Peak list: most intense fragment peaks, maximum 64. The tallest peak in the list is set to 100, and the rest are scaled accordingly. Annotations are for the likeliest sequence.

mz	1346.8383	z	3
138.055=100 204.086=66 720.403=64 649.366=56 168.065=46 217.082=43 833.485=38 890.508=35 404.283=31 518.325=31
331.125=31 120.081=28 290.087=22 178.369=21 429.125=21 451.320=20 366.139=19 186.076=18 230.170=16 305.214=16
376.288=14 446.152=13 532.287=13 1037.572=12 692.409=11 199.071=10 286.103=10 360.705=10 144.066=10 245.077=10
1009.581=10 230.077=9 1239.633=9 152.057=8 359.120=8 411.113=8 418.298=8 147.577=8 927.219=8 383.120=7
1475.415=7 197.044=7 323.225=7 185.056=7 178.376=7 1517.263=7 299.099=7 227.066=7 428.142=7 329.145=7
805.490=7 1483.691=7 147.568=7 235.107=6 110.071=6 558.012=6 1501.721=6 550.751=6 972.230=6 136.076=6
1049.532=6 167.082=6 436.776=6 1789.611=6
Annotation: 404.283 -> b1, 518.325 -> b2, 649.366 -> b3, 720.403 -> b4, 833.485 -> b5, 890.508 -> b6, 1037.572 -> b7, 1239.633 -> b9, 1501.721 -> b11, 217.082 -> y2-H3PO4, 331.125 -> y3-H3PO4, 446.152 -> y4-H3PO4, 376.288 -> a1, 692.409 -> a4, 805.490 -> a5, 1009.581 -> a7, 329.145 -> int NDV, 359.120 -> int END, 110.071 -> Imm-H, 120.081 -> Imm-F, 305.214 -> cleaved tag
Sequence: [TMTpro]-VNMALGFSDFDLS[Phospho]EGDDDDHDGDDAENDVDNS[Phospho]E 90%
PTMs: a TMTpro tag on the N-terminus, phosphorylation on S13 and phosphorylation on S32
Formula: C151[13C]7H231N39[15N]2O77P2S
Monoisotopic mass: 4037.4792 Da
Error: +3.4 ppm
Bond coverage: 9 of 32
Taxon: Mus musculus
Measured neutral mass: 4037.493 Da

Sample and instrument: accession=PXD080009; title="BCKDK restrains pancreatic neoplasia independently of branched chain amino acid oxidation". Sample source (organism): Mus musculus. The sample: material: pancreas tissue; extract: phosphopeptide enrichment (Fe-NTA). Digestion enzyme: trypsin. Measured on Orbitrap Fusion Lumos (HCD).